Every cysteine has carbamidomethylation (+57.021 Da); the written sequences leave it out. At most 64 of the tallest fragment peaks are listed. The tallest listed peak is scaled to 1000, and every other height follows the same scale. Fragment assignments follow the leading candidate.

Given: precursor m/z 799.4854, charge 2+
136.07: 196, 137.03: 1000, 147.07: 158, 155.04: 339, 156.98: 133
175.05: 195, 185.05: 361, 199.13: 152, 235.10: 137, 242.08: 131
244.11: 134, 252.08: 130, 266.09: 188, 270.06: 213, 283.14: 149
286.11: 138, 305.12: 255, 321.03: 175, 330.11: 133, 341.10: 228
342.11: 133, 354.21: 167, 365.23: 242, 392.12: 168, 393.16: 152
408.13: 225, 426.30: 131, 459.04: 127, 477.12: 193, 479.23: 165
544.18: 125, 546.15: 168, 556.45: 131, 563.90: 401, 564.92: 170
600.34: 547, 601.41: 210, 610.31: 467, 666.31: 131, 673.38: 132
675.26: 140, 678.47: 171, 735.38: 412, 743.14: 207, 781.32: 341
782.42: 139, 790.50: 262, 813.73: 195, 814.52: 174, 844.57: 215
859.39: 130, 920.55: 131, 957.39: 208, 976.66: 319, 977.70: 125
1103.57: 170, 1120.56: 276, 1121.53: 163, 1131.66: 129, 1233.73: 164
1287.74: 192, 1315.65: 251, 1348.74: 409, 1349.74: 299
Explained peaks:
155.04 → y1 +K[Label:13C(6)15N(2)]
283.14 → y2 +Q
354.21 → y3 +A
678.47 → y6 +PNI
844.57 → y7 +R[Label:13C(6)15N(4)]
957.39 → y8 +I
479.23 → y8^2
1120.56 → y9 +Y
1233.73 → y10 +L
1348.74 → y11 +D
743.14 → y12^2 +K[Label:13C(6)15N(2)]
365.23 → b3 +LK[Label:13C(6)15N(2)]D
920.55 → b7
1131.66 → b9 +PN
1315.65 → b11 +IA
137.03 → y1-18
266.09 → y2-17
1103.57 → y9-17 or a9
790.50 → precursor-18^2
136.07 → Imm-Y
1121.53 → y9 13C
1349.74 → y11 13C
Candidate peptides:
* LK[Label:13C(6)15N(2)]DLYIR[Label:13C(6)15N(4)]PNIAQK[Label:13C(6)15N(2)] [very high]
Protein: FACT complex subunit SPT16 (SUPT16H, Q9Y5B9) | Location: 662-674 | Precursor neutral mass: 1596.956 Da

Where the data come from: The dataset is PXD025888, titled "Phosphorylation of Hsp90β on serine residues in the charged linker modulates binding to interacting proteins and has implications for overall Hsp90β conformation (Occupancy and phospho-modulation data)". The sample material stems from Homo sapiens. Mass spectrometer used: Orbitrap Fusion. Fragment m/z values are accurate only to about 0.5.